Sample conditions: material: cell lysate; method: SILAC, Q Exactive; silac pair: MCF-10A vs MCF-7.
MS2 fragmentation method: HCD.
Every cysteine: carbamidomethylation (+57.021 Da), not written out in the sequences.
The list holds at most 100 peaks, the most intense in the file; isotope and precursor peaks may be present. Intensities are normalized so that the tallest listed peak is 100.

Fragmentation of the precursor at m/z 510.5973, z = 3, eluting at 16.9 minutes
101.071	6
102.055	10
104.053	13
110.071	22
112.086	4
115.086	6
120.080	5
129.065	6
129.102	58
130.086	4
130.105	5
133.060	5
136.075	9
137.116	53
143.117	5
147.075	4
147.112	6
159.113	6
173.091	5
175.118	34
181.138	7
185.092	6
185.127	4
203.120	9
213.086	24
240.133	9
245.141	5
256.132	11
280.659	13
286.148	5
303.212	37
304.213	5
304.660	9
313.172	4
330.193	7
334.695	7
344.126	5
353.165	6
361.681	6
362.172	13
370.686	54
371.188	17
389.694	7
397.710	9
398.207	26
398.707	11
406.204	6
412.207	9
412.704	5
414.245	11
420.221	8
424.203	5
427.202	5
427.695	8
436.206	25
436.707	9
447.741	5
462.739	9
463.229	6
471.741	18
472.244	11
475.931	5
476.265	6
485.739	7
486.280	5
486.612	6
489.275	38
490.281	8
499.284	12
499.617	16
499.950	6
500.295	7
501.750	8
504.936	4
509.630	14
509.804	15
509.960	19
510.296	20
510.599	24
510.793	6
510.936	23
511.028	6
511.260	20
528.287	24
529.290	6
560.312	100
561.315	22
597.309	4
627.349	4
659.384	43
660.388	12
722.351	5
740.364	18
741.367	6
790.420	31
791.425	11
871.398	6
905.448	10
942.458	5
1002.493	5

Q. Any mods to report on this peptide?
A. Negative.

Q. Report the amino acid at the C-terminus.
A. Arginine, symbol R.

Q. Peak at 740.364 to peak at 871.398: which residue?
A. The spacing comes out at 131.034. That corresponds to methionine (M), residue mass 131.040.

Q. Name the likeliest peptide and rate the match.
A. {"REKNPDMVAGEKR": "high, 99%"}

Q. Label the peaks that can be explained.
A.
- 101.071: int AG-CO
- 102.055: imm E
- 104.053: imm M
- 112.086: imm R-NH3
- 129.065: int AG
- 175.118: y1
- 185.092: int PD-CO
- 213.086: int PD
- 245.141: y4(2+)
- 256.132: b4-NH3(2+)
- 280.659: y5(2+)
- 286.148: b2
- 303.212: y2
- 304.213: y2+i
- 304.660: b5-NH3(2+)
- 313.172: b5(2+)
- 330.193: y6(2+)
- 344.126: int PDM
- 361.681: b6-H2O(2+)
- 362.172: b6-NH3(2+)
- 370.686: b6(2+)
- 371.188: b6(2+)+i
- 414.245: b3
- 427.202: b7-H2O(2+)
- 427.695: b7-NH3(2+)
- 436.206: b7(2+)
- 436.707: b7(2+)+i
- 485.739: b8(2+)
- 489.275: y4
- 490.281: y4+i
- 500.295: a4
- 501.750: y9(2+)
- 510.599: p(3+)
- 510.936: p(3+)+i
- 528.287: b4
- 529.290: b4+i
- 560.312: y5
- 561.315: y5+i
- 659.384: y6
- 660.388: y6+i
- 722.351: b6-H2O
- 740.364: b6
- 741.367: b6+i
- 790.420: y7
- 791.425: y7+i
- 871.398: b7
- 905.448: y8
- 1002.493: y9

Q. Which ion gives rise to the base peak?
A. m/z 560.312 is due to y5, that is, the last 5 residues (AGEKR), charge 1+.

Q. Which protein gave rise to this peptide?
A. Eukaryotic translation initiation factor 2 subunit 2 (EIF2S2, P20042), residues 188 to 200.

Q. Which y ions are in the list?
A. y1, y2, y4, y5, y6, y7, y8 and y9.